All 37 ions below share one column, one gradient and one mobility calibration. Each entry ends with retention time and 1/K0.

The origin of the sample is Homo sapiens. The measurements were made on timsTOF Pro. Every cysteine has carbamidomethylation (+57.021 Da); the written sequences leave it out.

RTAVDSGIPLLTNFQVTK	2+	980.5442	75.1	1.172
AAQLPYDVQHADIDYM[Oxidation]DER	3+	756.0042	55.1	0.918
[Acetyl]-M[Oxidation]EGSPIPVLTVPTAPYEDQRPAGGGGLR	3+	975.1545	82.4	1.030
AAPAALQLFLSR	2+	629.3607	79.9	0.938
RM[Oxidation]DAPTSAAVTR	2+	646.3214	18.8	0.926
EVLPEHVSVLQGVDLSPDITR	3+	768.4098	77.3	0.934
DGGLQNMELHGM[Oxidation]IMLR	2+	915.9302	62.8	1.146
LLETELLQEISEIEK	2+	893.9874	99.7	1.112
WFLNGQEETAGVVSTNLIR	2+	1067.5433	81.8	1.190
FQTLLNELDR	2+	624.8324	67.1	0.945
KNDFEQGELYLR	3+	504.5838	46.8	0.824
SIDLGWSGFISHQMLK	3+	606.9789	82.1	0.906
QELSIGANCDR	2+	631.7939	32.5	0.913
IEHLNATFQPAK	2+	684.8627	36.2	0.983
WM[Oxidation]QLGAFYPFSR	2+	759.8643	79.3	1.021
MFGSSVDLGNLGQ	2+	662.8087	75.0	0.940
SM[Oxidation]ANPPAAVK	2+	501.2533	18.6	0.831
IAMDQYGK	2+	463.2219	28.4	0.794
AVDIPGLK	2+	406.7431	48.0	0.775
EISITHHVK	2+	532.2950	16.8	0.869
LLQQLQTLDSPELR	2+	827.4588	67.8	1.075
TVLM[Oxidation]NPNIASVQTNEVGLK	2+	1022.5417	61.4	1.161
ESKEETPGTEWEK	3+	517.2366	26.4	0.798
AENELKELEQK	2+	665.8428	31.9	0.960
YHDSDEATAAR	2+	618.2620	6.8	0.870
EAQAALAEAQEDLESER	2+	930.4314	56.9	1.119
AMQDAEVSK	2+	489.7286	16.8	0.810
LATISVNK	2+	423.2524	30.3	0.770
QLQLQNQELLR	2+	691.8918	52.5	0.975
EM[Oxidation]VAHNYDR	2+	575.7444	7.0	0.887
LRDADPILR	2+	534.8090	32.5	0.882
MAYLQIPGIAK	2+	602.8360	70.6	0.929
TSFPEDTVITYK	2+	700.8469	56.4	0.975
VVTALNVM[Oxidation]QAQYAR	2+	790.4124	46.7	1.038
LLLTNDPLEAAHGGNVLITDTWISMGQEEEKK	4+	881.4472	90.7	1.128
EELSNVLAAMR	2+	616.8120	67.1	0.917
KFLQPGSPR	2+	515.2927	22.8	0.857